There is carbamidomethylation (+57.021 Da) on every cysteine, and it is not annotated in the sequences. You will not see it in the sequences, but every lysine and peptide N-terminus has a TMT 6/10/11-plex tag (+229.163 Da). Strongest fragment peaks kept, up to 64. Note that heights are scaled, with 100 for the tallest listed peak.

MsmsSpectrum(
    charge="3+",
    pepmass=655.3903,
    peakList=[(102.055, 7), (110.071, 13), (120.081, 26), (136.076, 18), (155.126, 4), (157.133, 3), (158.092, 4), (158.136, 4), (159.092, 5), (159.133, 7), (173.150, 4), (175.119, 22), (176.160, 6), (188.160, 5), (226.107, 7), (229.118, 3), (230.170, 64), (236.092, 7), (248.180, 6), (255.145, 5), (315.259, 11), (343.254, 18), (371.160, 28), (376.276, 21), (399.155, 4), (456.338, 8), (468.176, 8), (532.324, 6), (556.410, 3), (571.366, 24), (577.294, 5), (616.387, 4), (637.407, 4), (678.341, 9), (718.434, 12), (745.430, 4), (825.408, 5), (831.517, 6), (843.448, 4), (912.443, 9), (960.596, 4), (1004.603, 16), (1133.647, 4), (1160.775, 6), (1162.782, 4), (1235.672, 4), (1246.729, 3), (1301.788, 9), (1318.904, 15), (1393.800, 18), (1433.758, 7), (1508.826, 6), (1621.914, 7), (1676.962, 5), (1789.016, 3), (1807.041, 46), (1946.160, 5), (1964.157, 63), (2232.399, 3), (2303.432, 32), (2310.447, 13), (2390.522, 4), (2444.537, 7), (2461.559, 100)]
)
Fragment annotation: 175.119 (y1); 1004.603 (y7); 1133.647 (y8); 1246.729 (y9); 1393.800 (y10); 1508.826 (y11); 1621.914 (y12); 343.254 (b1); 456.338 (b2); 571.366 (b3); 718.434 (b4); 831.517 (b5); 1676.962 (b11); 158.092 (y1-NH3); 315.259 (a1); 1964.157 (precursor); 102.055 (immonium E); 120.081 (immonium F); 230.170 (tag ion)
Top candidate: LIDFLESGKTNLR
Estimated confidence: 99%
Modified residues: only the fixed ones
Elemental formula: C83[13C]8H152N20[15N]2O25
Bond coverage: 8 of 12
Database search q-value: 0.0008
Protein match: Probable ATP-dependent RNA helicase DDX17 (DDX17, Q92841)
Protein positions: 305-317
Measured neutral mass: 1963.149 Da
Residues the ladder does not order: S7-N11

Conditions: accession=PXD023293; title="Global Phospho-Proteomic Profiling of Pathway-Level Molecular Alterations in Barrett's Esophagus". Source organism: Homo sapiens. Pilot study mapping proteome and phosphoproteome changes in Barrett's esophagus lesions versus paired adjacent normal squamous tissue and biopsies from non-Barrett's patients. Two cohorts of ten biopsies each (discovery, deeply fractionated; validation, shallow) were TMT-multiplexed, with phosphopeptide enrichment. Sample details: material: esophageal biopsy; multiplexed: Barrett's esophagus, paired adjacent normal and non-Barrett's control biopsies. Cleavage enzyme: trypsin. Acquisition was done on Q Exactive HF-X. The peak lists were processed by MaxQuant, which moves fragments of known charge to their 1+ m/z.